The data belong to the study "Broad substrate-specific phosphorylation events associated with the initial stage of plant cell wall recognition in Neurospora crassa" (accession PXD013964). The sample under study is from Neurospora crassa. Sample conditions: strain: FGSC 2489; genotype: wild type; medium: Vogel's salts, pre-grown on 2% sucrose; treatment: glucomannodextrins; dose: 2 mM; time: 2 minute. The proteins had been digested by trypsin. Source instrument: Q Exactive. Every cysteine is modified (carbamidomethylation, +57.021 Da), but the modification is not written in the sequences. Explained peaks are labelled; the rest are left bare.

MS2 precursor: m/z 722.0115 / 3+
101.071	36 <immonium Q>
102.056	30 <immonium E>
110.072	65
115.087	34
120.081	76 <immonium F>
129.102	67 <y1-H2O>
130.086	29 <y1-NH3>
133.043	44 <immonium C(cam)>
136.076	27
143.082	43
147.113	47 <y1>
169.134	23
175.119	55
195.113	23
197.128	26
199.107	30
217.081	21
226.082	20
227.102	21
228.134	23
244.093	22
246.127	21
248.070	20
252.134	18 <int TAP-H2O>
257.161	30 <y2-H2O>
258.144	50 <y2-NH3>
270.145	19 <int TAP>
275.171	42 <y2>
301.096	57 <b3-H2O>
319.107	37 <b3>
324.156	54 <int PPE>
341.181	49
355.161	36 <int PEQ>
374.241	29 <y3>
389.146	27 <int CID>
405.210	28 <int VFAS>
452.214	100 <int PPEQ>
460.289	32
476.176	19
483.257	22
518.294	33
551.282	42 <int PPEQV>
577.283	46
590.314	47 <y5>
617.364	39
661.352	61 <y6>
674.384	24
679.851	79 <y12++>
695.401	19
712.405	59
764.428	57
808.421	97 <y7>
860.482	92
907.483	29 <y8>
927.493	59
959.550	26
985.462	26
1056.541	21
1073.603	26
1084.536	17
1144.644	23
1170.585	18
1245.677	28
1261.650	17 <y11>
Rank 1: ASCIDSTAPPEQVFASEVQK 99%
Mods: only the fixed ones; Formula: C92H146N24O34S; Monoisotopic mass: 2163.0154 Da; Share of listed intensity explained: 51%; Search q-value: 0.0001; Organism: Neurospora crassa; Neutral mass: 2163.013 Da; Residues whose order the peaks leave open: A1-C3, I4-A8, P10-Q12, S16-E17